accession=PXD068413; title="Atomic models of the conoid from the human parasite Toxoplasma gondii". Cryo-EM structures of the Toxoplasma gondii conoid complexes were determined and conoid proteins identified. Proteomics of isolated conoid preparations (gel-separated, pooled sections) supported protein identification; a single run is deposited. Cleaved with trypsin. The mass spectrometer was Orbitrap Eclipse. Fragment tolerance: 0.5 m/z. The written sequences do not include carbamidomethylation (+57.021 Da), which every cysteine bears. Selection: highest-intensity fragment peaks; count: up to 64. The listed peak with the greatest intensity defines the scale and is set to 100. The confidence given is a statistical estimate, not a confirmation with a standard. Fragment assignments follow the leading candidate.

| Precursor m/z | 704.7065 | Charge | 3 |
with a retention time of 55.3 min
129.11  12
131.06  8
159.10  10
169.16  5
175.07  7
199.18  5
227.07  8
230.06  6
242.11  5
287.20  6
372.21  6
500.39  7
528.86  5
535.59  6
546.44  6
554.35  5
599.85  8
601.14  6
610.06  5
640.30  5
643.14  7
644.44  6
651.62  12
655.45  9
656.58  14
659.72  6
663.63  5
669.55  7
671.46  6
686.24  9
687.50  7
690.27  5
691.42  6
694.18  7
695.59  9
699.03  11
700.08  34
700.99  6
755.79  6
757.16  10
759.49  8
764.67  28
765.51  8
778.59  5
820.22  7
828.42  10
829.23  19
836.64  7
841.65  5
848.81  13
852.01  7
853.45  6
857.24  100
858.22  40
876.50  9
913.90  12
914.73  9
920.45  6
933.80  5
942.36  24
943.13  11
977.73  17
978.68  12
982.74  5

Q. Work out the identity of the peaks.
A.
159.10  b2
500.39  y4
535.59  y10++
656.58  y5 or y12++
699.03  parent-H2O+++
700.08  y13++
764.67  y14++
828.42  y15++
857.24  y16++
913.90  y17++
942.36  y18++
977.73  y19++

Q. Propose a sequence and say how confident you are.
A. SAAGLGQESLEAVGVSRPVER
Match confidence: 0.99